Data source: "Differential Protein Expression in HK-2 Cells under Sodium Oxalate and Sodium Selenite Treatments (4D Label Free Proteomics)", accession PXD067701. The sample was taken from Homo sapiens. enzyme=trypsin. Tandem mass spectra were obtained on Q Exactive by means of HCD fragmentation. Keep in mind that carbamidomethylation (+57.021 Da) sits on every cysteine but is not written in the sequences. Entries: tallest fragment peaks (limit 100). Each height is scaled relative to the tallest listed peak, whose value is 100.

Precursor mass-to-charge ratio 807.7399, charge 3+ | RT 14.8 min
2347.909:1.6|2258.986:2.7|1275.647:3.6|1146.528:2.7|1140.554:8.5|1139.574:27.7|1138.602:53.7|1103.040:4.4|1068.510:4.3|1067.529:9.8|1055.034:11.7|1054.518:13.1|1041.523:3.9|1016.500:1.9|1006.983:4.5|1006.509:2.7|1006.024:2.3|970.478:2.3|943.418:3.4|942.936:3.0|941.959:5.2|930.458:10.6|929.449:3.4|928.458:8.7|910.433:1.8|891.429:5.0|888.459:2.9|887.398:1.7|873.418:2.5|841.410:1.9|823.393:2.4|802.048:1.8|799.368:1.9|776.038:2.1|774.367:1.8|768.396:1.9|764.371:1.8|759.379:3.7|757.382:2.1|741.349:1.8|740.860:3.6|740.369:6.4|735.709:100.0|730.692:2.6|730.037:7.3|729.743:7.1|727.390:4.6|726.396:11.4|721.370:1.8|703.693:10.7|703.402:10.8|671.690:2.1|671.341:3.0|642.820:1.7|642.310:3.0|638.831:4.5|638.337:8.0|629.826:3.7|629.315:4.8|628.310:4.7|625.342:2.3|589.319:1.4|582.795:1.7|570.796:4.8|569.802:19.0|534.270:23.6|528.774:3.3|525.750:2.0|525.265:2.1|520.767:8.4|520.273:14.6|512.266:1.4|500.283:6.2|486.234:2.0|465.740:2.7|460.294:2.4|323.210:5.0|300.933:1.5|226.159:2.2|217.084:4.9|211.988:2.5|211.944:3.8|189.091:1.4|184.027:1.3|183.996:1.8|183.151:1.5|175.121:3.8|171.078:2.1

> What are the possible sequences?
TDPPKTHMTHHPISDHEATLR, probability 99%

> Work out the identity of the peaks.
{"y19³⁺": 735.71, "y10": 1138.60, "y10²⁺": 569.80, "y18²⁺": 1054.52, "y6": 726.40, "y8": 928.46, "y11²⁺": 638.34, "y16²⁺": 941.96, "y15²⁺": 891.43, "PPK internal": 323.21, "b2": 217.08, "y11-H2O²⁺": 629.32, "y19²⁺": 1103.04, "y9": 1041.52, "y1": 175.12, "b7-H2O": 759.38, "y11-NH3²⁺": 629.83, "y11": 1275.65, "b11²⁺": 642.31, "b10": 1146.53, "y4": 460.29, "y7-H2O": 823.39, "y17²⁺": 1006.02, "y13²⁺": 757.38, "y7": 841.41, "prec-NH3³⁺": 802.05, "y8-H2O": 910.43, "y5": 589.32, "y9-H2O²⁺": 512.27, "a2": 189.09}